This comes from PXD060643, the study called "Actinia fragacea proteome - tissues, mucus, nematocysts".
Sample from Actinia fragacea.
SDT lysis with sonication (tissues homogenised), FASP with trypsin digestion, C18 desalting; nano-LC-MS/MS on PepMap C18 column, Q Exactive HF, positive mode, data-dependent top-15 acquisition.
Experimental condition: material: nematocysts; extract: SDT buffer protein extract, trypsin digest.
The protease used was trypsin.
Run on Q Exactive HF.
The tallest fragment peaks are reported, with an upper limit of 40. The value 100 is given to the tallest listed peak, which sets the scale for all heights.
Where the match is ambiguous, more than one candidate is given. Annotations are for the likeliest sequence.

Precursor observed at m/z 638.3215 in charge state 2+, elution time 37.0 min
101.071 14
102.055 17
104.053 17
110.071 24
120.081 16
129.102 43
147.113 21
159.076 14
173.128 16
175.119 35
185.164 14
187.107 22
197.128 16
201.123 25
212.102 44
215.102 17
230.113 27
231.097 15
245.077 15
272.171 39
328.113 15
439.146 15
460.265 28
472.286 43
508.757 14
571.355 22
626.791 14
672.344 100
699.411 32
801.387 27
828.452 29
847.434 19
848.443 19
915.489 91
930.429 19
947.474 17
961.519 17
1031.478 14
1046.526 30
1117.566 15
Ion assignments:
m/z 915.49: y8
m/z 212.10: b3-H2O
m/z 472.29: y4
m/z 272.17: y2
m/z 175.12: y1
m/z 699.41: y6
m/z 1046.53: y9
m/z 828.45: y7
m/z 230.11: b3
m/z 201.12: int SL
m/z 571.36: y5
m/z 187.11: int VS
m/z 104.05: imm. M
m/z 102.06: imm. E
m/z 173.13: int SL-CO
m/z 1117.57: y10
m/z 101.07: imm. Q
m/z 159.08: b2
Proposed peptides:
1) ASAMSEQVSLPR - 0.99
Modifications: none
Share of listed intensity explained: 52%
Cleavages seen: 9 of 11
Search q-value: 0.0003
Protein: COMM domain-containing protein 9-like (LOC116302810, A0A6P8ING5)
Stretches of unproven order: A1-S2, S9-L10